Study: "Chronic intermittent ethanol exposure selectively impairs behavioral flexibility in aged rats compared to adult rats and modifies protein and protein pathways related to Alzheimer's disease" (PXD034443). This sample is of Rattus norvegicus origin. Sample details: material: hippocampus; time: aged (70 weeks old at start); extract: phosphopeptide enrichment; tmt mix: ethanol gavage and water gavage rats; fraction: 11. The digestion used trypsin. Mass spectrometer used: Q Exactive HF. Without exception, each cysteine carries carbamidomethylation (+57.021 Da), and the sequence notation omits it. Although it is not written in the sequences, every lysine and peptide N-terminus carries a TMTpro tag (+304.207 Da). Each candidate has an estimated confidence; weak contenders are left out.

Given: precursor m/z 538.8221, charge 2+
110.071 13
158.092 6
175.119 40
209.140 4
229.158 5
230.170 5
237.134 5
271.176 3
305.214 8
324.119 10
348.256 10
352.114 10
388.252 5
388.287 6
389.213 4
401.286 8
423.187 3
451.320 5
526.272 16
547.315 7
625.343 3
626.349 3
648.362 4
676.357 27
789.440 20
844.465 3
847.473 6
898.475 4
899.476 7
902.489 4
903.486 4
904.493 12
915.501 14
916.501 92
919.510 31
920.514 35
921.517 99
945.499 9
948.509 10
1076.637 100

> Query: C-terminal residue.
R (arginine).

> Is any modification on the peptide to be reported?
No modification to report.

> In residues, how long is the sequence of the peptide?
7 amino acid residues.

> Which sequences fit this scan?
- GGQELIR, highly likely, 95%

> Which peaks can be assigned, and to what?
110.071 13 ?
158.092 6 y1-NH3
175.119 40 y1
209.140 4 ?
229.158 5 ?
230.170 5 ?
237.134 5 ?
271.176 3 y2-NH3
305.214 8 intact tag
324.119 10 ?
348.256 10 ?
352.114 10 ?
388.252 5 ?
388.287 6 ?
389.213 4 ?
401.286 8 y3
423.187 3 ?
451.320 5 ?
526.272 16 ?
547.315 7 b3
625.343 3 ?
626.349 3 ?
648.362 4 a4
676.357 27 b4
789.440 20 b5
844.465 3 ?
847.473 6 ?
898.475 4 ?
899.476 7 ?
902.489 4 ?
903.486 4 ?
904.493 12 ?
915.501 14 ?
916.501 92 ?
919.510 31 ?
920.514 35 ?
921.517 99 ?
945.499 9 ?
948.509 10 ?
1076.637 100 precursor

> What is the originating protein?
Intercellular adhesion molecule 5 (Icam5, D4A435), residues 160 to 166.

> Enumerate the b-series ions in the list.
b3, b4 and b5.

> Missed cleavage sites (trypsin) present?
No, none.